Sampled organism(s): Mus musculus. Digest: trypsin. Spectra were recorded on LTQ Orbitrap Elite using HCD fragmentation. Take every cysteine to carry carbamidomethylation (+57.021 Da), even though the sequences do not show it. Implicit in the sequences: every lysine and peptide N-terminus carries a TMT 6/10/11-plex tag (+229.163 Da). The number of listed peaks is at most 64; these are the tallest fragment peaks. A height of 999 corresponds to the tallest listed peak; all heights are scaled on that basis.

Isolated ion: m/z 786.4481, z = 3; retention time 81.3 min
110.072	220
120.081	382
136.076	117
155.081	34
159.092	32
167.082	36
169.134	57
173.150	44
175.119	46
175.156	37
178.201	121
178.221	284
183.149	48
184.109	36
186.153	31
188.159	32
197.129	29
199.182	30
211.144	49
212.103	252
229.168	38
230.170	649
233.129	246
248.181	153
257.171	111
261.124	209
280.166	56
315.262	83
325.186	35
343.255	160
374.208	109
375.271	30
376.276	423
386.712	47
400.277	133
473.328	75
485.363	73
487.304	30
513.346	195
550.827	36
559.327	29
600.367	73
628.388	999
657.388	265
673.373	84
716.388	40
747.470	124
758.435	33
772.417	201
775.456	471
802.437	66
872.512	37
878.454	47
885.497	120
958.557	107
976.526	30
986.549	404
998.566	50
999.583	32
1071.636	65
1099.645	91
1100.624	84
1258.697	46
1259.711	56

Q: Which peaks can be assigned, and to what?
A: 376.276 is y(1) +K, 257.171 is y(2)²⁺ +H, 600.367 is y(3) +S, 657.388 is y(4) +G, 772.417 is y(5) +D, 386.712 is y(5)²⁺, 885.497 is y(6) +I, 1258.697 is y(9) +PYL, 343.255 is b(1) +L, 400.277 is b(2) +G, 628.388 is b(4) +LD, 775.456 is b(5) +F, 872.512 is b(6) +P, 986.549 is b(7) +N, 1099.645 is b(8) +L, 315.262 is a(1), 485.363 is a(3), 958.557 is a(7), 1071.636 is a(8), 183.149 is internal-LP-CO, 184.109 is internal-PN-CO, 211.144 is internal-LP, 212.103 is internal-PN, 233.129 is internal-PY-CO, 261.124 is internal-PY, 325.186 is internal-PNL, 374.208 is internal-LPY, 110.072 is imm. H, 120.081 is imm. F, 136.076 is imm. Y, 230.170 is whole tag, 1259.711 is y(9) M+1

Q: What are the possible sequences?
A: LGLDFPNLPYLIDGSHK (almost certain)

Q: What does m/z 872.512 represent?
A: m/z 872.512 is b(6): the first 6 residues (LGLDFP), charge 1+.

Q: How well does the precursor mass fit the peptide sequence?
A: Compared with the calculated m/z (786.4472), the error amounts to +1.2 ppm.

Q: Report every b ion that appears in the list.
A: b1, b2, b4, b5, b6, b7 and b8.